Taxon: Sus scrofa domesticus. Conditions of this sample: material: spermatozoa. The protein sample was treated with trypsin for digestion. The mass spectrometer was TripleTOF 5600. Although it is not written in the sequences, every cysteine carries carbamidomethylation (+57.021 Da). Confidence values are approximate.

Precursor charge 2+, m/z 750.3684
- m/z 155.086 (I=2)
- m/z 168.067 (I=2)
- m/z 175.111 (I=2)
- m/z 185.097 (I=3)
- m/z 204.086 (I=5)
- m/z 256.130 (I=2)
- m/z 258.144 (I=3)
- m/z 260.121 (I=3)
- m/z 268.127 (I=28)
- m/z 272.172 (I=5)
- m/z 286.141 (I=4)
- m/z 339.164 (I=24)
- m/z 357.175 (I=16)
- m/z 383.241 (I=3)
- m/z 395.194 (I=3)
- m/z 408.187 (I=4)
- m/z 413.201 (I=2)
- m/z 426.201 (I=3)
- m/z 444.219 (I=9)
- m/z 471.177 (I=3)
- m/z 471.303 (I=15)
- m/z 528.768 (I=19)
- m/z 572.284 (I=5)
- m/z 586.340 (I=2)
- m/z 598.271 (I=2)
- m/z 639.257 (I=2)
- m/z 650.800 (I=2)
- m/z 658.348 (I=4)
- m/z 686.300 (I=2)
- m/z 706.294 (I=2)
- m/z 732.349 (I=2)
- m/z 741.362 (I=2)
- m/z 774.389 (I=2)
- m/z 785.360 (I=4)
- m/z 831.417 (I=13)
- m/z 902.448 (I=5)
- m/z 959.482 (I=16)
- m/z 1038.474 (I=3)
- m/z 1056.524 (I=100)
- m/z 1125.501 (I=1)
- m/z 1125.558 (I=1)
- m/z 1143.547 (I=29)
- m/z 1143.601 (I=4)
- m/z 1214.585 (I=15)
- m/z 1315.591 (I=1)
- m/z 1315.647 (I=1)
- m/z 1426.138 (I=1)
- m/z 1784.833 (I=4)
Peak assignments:
272.172: y2
471.303: y4
586.340: y5
774.389: y7
831.417: y8
902.448: y9
959.482: y10
1056.524: y11
528.768: y11++
1143.547: y12
572.284: y12++
1214.585: y13
1315.647: y14
286.141: b3
357.175: b4
598.271: b7
383.241: y3-NH3
1125.558: y12-H2O
268.127: b3-H2O
339.164: b4-H2O
426.201: b5-H2O
258.144: a3
741.362: precursor-H2O++
256.130: ASP internal
Proposed peptide: [+42.0106]-AATASPGAGGMDAKPR
Match confidence: 99%
Modifications: acetylation on the N-terminus
Formula: C61H102N20O22S
Calculated monoisotopic mass: 1498.7198 Da
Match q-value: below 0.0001
Organism: Sus scrofa